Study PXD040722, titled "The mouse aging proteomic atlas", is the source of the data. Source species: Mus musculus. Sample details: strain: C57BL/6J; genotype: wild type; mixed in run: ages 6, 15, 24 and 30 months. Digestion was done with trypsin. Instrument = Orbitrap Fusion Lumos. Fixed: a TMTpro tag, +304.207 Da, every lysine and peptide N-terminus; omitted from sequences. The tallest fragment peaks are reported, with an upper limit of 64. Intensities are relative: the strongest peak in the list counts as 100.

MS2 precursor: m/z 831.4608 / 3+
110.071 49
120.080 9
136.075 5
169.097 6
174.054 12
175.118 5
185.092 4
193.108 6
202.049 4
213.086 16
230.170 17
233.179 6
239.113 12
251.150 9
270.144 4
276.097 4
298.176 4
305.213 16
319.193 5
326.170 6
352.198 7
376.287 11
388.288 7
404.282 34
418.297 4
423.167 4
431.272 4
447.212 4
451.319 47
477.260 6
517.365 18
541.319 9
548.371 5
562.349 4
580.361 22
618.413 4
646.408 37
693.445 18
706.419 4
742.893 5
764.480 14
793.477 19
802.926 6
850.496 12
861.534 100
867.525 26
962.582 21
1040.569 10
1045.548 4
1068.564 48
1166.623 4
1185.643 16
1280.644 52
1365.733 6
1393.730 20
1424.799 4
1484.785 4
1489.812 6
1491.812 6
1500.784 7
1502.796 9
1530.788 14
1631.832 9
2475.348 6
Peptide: VLEFGW(diox)PDLHTPALEK, 90%
Elemental formula: C104[13C]14H180N22[15N]4O32 | Error: -0.1 ppm | Backbone bonds with an ion: 14 of 15 | From protein: Tensin-1 (Tns1, E9Q0S6) | Protein positions: 245-260 | Species: Mus musculus | Stretches of unproven order: P7-D8
Fragment ions: 451.32 y1, 580.36 y2, 693.45 y3, 764.48 y4, 861.53 y5, 431.27 y5²⁺, 962.58 y6, 1424.80 y10, 404.28 b1, 517.37 b2, 646.41 b3, 793.48 b4, 850.50 b5, 1068.56 b6, 1280.64 b8, 1393.73 b9, 1530.79 b10, 1631.83 b11, 562.35 y2-H2O, 541.32 y7-H2O²⁺, 376.29 a1, 618.41 a3, 1040.57 a6, 1365.73 a9, 1502.80 a10, 169.10 int PA, 185.09 int PD-CO, 213.09 int PD, 239.11 int HT, 251.15 int LH, 270.14 int TPA, 276.10 int GW(diox), 326.17 int PDL, 352.20 int LHT, 423.17 int FGW(diox), 110.07 imm. H, 120.08 imm. F, 305.21 intact tag